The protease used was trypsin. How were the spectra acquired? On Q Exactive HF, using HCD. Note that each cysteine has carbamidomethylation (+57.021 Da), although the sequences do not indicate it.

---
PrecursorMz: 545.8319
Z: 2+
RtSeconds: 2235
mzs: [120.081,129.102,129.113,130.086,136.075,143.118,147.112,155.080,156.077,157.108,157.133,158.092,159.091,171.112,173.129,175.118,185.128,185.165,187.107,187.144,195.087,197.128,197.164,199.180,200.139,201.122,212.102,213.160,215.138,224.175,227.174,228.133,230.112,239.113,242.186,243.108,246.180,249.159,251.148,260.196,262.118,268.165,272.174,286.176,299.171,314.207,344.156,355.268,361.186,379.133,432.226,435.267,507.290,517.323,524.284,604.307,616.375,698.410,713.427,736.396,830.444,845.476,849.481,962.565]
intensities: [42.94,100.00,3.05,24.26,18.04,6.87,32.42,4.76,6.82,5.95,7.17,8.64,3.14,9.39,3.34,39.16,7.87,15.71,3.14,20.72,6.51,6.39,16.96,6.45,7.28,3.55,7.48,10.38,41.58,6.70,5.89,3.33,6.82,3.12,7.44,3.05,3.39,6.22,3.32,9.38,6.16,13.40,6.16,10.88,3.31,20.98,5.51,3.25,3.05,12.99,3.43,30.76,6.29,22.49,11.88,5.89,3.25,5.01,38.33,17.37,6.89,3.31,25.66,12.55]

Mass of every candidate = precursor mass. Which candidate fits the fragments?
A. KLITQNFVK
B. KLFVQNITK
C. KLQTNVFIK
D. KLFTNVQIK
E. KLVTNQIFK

Choice A, KLITQNFVK. Matched b and y ion counts: 10 for A, 5 for B, 5 for C, 5 for D and 5 for E.

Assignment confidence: very high
Peak assignments:
120.081,immonium F
129.102,y1-18
130.086,y1-17
147.112,y1
224.175,b2-18
242.186,b2
246.180,y2
344.156,TQN internal
355.268,b3
361.186,NFV internal
507.290,y4
698.410,b6
736.396,y6
845.476,b7
849.481,y7
962.565,y8